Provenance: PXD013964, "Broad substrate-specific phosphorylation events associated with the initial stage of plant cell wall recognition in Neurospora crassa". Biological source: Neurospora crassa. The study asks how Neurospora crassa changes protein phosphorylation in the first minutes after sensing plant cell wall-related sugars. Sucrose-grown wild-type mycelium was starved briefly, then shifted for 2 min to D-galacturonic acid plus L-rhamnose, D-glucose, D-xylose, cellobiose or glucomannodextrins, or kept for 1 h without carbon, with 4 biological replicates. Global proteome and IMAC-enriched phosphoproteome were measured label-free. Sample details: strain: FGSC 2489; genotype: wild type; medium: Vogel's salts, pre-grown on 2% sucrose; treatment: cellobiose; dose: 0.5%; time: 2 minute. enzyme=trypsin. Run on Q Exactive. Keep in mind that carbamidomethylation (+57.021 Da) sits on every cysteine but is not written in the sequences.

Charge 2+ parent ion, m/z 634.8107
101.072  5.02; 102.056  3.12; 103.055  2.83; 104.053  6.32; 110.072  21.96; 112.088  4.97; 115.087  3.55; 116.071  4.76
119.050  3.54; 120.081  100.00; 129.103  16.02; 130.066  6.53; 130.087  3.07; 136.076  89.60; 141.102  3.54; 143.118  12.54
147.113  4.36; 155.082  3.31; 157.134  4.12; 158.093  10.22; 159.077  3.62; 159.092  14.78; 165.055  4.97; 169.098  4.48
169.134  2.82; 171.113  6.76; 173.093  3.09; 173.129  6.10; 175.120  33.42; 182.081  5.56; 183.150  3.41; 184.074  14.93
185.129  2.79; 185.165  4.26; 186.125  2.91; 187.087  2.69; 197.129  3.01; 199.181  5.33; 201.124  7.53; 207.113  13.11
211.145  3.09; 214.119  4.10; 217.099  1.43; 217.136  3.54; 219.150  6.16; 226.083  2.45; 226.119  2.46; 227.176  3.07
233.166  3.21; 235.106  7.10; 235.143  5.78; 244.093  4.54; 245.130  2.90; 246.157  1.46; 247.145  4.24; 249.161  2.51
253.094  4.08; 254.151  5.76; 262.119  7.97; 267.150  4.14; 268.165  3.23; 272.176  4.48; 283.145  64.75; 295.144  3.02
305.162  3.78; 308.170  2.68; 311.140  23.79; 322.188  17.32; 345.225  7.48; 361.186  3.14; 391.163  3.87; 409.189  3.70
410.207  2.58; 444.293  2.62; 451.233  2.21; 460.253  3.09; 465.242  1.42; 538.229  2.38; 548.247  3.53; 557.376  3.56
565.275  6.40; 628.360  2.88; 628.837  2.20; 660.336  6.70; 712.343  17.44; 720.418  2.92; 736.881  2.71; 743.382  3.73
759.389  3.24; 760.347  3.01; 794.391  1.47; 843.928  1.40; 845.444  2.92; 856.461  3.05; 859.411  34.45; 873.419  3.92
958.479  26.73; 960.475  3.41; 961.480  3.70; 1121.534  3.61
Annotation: {"y1 +R": 175.120, "y2 +F": 322.188, "y3 +E": 451.233, "y4 +N": 565.275, "y5 +F": 712.343, "y6 +F": 859.411, "y7 +V": 958.479, "y8 +Y": 1121.534, "b2 +FY": 311.140, "b3 +V": 410.207, "y1-NH3": 158.093, "y2-NH3": 305.162, "y4-NH3": 548.247, "internal VF-CO": 219.150, "internal NE-H2O": 226.083, "internal NE": 244.093, "internal VF": 247.145, "internal FN": 262.119, "internal FF-CO": 267.150, "internal FF": 295.144, "internal FNE": 391.163, "internal FFN": 409.189, "internal FFNE": 538.229, "Imm-E": 102.056, "Imm-R-NH3": 112.088, "Imm-F": 120.081, "Imm-Y": 136.076}
Interpretation: FYVFFNEFR 99%
Chemical formula: C65H81N13O14 | Monoisotopic mass: 1267.6026 Da | Precursor error: +3.3 ppm | Backbone bonds with an ion: 8 of 8 | Protein match: Chromosome disjunction protein 3 (NCU03065, Q7SCS6) | Protein's organism: Neurospora crassa | Precursor neutral mass: 1267.607 Da | Residues whose order the peaks leave open: none